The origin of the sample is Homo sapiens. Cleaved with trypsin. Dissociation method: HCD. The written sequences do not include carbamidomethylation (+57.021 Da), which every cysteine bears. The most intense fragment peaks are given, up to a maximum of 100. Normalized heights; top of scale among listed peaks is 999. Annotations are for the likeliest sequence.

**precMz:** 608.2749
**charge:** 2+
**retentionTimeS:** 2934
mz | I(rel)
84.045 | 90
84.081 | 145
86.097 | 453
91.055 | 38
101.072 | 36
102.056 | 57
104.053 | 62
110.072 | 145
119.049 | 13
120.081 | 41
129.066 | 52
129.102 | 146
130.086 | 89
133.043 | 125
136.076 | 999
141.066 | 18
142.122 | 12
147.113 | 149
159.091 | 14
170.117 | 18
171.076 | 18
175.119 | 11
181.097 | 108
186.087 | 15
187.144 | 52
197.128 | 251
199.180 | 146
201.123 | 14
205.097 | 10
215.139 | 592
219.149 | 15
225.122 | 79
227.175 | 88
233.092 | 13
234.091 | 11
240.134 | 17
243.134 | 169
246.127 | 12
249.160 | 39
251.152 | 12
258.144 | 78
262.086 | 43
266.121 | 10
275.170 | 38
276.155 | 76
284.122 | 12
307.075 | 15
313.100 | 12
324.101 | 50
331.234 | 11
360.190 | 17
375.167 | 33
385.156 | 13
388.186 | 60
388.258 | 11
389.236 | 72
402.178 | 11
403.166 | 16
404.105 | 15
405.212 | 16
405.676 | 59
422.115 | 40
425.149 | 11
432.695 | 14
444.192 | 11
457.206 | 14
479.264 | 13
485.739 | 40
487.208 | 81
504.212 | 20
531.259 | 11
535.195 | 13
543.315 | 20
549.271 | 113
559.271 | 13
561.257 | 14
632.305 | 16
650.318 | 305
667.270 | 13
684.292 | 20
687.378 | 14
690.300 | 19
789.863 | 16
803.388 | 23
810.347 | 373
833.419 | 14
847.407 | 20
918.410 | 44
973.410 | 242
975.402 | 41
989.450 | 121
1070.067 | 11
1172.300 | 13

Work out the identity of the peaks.
- 84.045: immonium E-H2O
- 84.081: immonium K-NH3
- 86.097: immonium L/I
- 102.056: a1
- 129.102: y1-H2O
- 130.086: y1-NH3
- 133.043: immonium C(cam)
- 136.076: immonium Y
- 147.113: y1
- 215.139: a2
- 225.122: b2-H2O
- 234.091: internal CT-CO
- 243.134: b2
- 258.144: y2-H2O
- 262.086: internal CT
- 276.155: y2
- 324.101: internal YC
- 375.167: internal TCL
- 385.156: internal CLE-H2O
- 388.186: b3-H2O
- 389.236: y3
- 403.166: internal CLE
- 404.105: internal CTC-H2O
- 405.676: y6++
- 422.115: internal CTC
- 425.149: internal YCT
- 487.208: y7++
- 504.212: internal TCLE
- 531.259: y4-H2O
- 549.271: y4
- 632.305: y5-H2O
- 650.318: y5
- 667.270: b5
- 810.347: y6
- 973.410: y7

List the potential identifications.
ELYCTCLEK
Conf.: confident

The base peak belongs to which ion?
The ion immonium Y gives the peak at m/z 136.076; it corresponds to the immonium ion of tyrosine.

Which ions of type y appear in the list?
y1, y2, y3, y4, y5, y6 and y7.